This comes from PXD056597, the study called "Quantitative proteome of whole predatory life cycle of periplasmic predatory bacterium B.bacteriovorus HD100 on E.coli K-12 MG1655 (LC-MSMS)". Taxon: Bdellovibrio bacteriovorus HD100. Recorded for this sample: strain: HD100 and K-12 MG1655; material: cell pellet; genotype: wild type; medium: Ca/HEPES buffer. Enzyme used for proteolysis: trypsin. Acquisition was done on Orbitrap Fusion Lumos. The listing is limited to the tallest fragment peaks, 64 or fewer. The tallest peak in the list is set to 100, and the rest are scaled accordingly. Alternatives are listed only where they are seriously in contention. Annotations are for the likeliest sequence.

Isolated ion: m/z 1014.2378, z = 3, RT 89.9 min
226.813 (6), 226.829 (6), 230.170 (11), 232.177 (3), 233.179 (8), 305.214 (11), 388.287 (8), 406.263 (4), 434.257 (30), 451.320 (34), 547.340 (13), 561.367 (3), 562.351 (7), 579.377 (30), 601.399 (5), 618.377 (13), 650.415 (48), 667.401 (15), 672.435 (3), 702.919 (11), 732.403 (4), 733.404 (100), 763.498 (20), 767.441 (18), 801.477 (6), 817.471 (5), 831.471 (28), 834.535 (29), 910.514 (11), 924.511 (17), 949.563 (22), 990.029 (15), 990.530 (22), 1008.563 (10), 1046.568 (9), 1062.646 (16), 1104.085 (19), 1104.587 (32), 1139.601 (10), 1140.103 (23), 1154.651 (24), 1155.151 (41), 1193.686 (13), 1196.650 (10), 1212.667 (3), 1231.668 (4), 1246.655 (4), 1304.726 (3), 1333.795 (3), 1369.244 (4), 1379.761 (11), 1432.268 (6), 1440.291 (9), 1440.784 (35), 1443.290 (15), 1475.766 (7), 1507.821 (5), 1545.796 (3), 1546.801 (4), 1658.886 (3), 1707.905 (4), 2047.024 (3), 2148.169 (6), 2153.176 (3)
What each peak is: 305.214 -> cleaved tag, 406.263 -> a1, 434.257 -> b1, 451.320 -> y1, 547.340 -> b2, 561.367 -> y2-H2O, 562.351 -> y2-NH3, 579.377 -> y2, 601.399 -> internal PAK[+304.2071], 618.377 -> b3, 650.415 -> y3, 667.401 -> b7^2+, 672.435 -> internal PAK[+304.2071]A, 702.919 -> b8^2+, 733.404 -> b4, 763.498 -> y4, 767.441 -> b9^2+, 801.477 -> internal PAK[+304.2071]AE, 831.471 -> b10^2+, 834.535 -> y5, 924.511 -> b11^2+, 949.563 -> y6, 990.029 -> b12^2+, 990.530 -> b12^2+ 13C, 1008.563 -> prec-NH3^3+, 1046.568 -> b13^2+, 1062.646 -> y7, 1104.085 -> b14^2+, 1104.587 -> b14^2+ 13C, 1139.601 -> b15^2+, 1140.103 -> b15^2+ 13C, 1154.651 -> y15^2+, 1155.151 -> y15^2+ 13C, 1193.686 -> y8, 1231.668 -> b17^2+, 1333.795 -> b7, 1379.761 -> y9, 1507.821 -> y10, 1707.905 -> y12
Suggested sequence: [+304.2071]-EIADPAK[+304.2071]AEQWMLDALAQK[+304.2071] 0.65; else [+304.2071]-EIADPAK[+304.2071]AEQWMIDALAQK[+304.2071] 0.35
The I/L forms fit the peaks equally well.
Measured neutral mass: 3039.692 Da